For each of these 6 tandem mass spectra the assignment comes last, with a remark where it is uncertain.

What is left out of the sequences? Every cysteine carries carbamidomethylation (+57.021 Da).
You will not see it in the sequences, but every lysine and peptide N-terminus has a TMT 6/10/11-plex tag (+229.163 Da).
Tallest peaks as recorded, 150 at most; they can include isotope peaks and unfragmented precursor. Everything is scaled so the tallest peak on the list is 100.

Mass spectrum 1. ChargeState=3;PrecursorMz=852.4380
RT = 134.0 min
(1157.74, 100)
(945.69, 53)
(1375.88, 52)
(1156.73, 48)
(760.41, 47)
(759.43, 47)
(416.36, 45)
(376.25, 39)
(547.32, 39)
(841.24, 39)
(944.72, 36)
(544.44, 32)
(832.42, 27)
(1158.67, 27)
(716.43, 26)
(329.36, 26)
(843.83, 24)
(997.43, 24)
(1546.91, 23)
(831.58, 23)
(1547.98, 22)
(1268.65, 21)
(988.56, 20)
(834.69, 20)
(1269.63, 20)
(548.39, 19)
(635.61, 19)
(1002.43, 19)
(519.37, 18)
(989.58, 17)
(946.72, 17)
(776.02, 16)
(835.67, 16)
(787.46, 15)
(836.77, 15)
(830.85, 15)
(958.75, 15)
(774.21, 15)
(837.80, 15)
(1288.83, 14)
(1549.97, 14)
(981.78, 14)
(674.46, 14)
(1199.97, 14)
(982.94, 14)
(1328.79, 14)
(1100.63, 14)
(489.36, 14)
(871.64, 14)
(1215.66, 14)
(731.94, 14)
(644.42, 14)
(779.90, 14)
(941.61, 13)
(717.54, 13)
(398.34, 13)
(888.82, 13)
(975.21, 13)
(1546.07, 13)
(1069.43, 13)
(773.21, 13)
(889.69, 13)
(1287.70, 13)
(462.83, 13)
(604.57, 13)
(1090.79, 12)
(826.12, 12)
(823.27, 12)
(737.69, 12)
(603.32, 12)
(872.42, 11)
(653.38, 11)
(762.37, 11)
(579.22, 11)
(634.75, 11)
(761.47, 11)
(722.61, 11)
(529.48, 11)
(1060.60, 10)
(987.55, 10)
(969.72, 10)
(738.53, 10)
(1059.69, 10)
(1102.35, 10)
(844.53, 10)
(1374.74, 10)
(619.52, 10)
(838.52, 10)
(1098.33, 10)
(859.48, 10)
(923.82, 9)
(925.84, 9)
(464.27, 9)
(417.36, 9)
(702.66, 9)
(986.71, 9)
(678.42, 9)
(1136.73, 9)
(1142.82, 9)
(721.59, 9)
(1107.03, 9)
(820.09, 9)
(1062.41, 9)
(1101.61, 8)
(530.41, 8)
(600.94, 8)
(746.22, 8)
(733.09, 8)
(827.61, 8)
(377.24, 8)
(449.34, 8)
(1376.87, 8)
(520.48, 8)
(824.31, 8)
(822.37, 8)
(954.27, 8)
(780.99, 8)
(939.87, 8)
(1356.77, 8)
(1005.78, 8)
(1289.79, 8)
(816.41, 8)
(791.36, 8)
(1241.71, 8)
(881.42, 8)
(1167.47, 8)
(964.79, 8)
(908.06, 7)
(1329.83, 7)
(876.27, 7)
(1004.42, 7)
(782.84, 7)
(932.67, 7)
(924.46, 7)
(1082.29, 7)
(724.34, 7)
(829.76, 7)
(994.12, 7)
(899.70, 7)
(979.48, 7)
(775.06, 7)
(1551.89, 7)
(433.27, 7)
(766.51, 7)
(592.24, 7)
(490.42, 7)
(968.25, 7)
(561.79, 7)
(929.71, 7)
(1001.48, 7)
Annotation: y1 at 376.25, y2 at 433.27, y3 at 619.52, y4 at 766.51, y9 at 1268.65, y9(2+) at 634.75, y10(2+) at 678.42, y12(2+) at 816.41, y14(2+) at 941.61, b4 at 674.46, b5 at 787.46, b6 at 924.46, b6(2+) at 462.83, b7(2+) at 544.44, b8(2+) at 600.94, b9 at 1287.70, b9(2+) at 644.42, y2-17 at 416.36, a5 at 759.43, y1 iso1 at 377.24, y2-17 iso1 at 417.36, y9 iso1 at 1269.63
Peptide candidates:
  EISDLHYLSPSGCTFWGK	55%

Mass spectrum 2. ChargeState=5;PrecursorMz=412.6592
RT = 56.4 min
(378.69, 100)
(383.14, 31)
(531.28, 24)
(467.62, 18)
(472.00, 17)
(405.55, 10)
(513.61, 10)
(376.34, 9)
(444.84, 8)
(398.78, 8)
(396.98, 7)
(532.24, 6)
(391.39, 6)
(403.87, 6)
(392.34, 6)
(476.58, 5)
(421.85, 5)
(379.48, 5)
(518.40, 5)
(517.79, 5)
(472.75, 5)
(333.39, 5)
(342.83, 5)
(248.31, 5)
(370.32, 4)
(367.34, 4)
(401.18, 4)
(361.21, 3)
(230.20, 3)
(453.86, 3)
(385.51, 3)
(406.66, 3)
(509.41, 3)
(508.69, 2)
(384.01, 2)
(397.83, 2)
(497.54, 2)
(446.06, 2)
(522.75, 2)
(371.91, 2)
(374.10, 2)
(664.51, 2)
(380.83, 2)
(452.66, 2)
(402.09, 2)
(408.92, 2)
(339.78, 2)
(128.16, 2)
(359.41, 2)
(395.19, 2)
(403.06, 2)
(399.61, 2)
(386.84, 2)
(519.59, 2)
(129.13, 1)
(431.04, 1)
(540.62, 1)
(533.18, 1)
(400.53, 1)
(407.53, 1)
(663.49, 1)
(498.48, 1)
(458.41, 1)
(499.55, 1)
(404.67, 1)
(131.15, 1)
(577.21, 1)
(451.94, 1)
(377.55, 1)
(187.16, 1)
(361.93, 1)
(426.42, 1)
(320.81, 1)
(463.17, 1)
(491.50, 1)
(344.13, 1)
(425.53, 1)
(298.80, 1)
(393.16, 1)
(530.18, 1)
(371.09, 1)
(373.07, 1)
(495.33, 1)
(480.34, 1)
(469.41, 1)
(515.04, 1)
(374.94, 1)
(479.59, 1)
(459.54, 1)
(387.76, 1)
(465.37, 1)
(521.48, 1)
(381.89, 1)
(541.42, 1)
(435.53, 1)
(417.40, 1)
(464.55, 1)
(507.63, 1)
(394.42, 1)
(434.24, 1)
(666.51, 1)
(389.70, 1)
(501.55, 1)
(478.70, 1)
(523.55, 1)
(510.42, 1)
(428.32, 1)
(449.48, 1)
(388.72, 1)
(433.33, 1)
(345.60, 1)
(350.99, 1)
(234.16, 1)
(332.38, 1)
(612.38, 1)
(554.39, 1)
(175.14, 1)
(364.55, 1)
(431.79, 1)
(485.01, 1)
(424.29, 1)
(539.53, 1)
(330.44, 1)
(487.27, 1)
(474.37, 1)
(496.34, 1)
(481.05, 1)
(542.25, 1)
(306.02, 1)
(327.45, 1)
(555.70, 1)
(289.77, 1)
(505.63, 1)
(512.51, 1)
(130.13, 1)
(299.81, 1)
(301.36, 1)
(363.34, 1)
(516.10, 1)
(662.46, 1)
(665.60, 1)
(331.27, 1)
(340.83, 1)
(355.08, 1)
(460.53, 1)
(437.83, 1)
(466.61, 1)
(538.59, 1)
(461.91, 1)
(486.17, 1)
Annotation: nothing assigned
Peptide candidates: none found

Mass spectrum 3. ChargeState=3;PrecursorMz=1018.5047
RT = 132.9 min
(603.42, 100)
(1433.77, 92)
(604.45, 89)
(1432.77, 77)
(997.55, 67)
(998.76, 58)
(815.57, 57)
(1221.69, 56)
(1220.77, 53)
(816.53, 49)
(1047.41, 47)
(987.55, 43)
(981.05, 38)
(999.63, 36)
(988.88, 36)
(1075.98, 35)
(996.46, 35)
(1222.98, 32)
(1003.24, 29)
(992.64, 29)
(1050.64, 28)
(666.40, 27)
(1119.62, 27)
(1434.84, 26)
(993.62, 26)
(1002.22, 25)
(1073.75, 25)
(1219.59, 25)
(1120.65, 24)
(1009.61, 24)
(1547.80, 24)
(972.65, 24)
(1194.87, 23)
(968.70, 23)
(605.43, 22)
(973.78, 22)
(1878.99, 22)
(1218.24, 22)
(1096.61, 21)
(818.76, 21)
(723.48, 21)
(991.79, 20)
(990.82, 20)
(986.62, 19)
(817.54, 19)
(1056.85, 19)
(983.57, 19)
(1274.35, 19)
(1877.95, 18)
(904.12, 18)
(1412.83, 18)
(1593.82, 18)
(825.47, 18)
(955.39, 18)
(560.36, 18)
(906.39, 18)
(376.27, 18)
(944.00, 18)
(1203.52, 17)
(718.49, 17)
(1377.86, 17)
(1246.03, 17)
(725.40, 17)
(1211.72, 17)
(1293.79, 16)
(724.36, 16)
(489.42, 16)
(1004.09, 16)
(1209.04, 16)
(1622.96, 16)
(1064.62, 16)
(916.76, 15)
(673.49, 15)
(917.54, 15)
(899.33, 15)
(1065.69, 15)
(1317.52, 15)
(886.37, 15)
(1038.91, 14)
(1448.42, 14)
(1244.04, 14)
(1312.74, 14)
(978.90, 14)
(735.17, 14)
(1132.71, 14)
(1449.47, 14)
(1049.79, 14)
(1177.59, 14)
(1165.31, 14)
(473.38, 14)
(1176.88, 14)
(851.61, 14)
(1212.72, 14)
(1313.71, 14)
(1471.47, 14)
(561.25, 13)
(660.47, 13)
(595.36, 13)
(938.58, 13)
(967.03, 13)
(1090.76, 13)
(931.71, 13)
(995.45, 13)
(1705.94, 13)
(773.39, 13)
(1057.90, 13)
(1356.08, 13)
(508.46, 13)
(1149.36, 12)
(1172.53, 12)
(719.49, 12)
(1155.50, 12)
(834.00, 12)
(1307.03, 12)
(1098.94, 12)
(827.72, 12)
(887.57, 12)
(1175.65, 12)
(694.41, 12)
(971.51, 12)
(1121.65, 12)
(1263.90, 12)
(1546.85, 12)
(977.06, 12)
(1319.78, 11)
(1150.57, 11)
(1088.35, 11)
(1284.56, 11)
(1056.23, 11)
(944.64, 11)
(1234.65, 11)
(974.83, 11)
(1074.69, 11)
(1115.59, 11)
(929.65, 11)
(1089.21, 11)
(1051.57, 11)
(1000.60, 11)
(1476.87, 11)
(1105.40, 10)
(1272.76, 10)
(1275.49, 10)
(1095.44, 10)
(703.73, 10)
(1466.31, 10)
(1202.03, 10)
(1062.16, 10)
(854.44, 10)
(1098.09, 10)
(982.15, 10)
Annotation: nothing assigned
Peptide candidates: unknown

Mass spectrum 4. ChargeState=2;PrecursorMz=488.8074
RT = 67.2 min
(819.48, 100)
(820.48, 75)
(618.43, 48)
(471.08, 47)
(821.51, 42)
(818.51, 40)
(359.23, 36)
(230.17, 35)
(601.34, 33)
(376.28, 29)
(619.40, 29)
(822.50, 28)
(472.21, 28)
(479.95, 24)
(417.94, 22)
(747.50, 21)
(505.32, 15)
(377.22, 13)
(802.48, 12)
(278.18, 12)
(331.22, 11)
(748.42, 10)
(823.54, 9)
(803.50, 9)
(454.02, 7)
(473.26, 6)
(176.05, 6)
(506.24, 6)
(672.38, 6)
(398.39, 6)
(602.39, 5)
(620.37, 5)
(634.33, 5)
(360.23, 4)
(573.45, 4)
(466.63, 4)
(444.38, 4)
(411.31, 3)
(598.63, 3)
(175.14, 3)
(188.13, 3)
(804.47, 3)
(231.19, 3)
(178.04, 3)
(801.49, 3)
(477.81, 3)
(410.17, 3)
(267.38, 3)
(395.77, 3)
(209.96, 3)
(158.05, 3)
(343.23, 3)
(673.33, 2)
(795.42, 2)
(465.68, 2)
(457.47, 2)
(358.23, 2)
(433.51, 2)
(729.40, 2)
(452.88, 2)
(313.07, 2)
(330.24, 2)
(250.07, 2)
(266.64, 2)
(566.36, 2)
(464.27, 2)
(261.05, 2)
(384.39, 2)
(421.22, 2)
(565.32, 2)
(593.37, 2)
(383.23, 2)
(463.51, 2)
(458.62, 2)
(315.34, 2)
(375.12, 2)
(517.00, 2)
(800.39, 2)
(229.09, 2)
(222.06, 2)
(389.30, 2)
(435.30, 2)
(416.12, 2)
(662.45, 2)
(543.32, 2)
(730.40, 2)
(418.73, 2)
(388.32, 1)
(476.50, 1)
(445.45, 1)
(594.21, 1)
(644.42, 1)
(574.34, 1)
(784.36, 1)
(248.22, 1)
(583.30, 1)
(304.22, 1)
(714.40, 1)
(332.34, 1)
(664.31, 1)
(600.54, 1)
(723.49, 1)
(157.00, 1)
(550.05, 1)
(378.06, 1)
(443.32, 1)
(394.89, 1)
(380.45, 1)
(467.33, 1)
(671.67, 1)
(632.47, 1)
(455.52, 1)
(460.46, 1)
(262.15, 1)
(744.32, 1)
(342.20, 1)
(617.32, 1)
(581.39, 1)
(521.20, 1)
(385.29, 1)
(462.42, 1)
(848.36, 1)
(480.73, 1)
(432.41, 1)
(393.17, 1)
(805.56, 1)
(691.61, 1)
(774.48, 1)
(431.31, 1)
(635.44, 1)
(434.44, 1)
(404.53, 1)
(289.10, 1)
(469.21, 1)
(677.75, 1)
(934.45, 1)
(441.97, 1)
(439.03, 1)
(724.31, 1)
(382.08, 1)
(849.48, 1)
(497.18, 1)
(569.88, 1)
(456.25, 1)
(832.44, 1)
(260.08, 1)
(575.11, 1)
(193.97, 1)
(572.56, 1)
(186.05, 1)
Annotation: nothing assigned
Peptide candidates: unassigned

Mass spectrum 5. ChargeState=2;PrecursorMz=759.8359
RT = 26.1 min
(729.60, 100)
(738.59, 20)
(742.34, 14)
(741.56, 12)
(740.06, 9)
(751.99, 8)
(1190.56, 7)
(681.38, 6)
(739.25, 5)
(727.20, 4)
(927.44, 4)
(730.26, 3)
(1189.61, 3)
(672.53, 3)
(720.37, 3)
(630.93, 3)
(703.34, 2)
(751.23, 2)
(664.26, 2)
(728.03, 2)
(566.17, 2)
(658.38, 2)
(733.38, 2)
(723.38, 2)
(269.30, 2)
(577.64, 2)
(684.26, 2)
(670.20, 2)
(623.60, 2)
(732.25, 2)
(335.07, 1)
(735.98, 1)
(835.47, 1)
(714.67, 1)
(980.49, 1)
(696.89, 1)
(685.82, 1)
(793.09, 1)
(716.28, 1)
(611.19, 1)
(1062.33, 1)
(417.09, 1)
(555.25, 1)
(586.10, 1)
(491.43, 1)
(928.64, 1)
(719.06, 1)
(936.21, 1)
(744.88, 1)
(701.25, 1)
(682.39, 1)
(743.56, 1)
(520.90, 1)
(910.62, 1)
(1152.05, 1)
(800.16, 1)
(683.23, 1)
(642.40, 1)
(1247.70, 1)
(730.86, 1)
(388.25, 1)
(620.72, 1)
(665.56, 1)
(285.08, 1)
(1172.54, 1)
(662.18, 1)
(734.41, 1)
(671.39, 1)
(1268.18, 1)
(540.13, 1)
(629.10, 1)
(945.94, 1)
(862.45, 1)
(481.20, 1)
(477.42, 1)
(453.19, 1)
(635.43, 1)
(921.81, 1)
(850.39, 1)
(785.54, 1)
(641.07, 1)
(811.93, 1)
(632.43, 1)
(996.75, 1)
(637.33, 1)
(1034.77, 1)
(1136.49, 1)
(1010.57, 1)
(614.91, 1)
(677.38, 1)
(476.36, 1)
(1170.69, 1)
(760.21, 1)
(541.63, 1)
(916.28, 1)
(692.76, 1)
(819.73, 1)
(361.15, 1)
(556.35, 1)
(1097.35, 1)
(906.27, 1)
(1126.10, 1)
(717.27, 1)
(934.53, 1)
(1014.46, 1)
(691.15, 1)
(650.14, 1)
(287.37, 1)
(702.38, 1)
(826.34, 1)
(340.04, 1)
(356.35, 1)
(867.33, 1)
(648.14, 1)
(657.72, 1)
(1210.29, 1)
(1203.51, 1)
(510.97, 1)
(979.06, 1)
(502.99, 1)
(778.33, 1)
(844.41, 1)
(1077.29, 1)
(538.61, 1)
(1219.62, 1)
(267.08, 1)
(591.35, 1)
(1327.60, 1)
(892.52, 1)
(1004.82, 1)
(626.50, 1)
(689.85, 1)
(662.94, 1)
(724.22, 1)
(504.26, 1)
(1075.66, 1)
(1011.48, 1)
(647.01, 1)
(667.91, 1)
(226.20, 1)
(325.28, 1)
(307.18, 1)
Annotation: nothing assigned
Peptide candidates: not identified

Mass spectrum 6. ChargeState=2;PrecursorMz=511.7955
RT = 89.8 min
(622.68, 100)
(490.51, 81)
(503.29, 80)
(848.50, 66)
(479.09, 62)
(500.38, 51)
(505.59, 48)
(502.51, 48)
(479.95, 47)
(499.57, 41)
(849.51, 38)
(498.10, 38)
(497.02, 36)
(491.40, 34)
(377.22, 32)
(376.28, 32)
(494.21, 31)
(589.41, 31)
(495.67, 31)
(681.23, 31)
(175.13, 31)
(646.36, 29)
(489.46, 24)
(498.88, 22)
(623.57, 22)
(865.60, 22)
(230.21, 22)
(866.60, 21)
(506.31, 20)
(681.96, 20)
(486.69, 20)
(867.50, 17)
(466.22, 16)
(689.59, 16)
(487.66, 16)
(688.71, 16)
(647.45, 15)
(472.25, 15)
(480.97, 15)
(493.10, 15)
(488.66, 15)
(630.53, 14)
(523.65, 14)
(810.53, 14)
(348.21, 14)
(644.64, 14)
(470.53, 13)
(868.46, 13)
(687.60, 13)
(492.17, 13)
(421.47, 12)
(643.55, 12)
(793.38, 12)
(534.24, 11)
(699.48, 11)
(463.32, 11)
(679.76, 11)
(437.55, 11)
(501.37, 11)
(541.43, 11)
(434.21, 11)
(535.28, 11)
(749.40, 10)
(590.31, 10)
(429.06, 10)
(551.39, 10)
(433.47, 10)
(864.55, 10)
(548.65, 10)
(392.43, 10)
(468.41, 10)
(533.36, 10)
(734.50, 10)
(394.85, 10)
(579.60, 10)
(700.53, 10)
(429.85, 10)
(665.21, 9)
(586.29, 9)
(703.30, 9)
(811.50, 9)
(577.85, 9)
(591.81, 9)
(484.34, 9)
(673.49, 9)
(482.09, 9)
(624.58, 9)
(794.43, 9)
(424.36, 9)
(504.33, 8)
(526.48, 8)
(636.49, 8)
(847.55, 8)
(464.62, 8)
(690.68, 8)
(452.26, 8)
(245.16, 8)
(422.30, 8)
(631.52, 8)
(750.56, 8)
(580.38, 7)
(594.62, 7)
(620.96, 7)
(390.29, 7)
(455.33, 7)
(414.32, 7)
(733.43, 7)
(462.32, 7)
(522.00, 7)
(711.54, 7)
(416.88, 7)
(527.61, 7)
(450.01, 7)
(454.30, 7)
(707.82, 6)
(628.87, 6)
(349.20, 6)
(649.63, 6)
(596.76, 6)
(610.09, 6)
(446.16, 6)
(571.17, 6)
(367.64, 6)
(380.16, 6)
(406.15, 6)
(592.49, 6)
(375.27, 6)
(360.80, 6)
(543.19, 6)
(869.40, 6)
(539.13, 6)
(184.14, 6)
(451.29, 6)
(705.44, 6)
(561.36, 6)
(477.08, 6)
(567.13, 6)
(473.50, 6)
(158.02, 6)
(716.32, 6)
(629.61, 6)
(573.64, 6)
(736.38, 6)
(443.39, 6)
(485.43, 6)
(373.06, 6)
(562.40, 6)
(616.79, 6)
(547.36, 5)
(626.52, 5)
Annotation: y1 at 175.13, y4 at 434.21, y5 at 533.36, y6 at 646.36, b3 at 589.41, b5 at 733.43, b6 at 848.50, b2-18 at 472.25, a2 at 462.32, a3 at 561.36, y3 or b1 at 377.22, prec-18(2+) at 502.51, b3 iso1 at 590.31, y6 iso1 at 647.45, b6 iso1 at 849.51
Peptide candidates:
  FIVGSDR	30%

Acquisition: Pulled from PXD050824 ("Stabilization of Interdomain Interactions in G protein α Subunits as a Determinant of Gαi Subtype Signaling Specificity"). Derived from Homo sapiens. Proteins were cut into peptides with trypsin. The measurements used Orbitrap Fusion as the mass spectrometer and CID for fragmentation. Fragment tolerance: 0.5 m/z.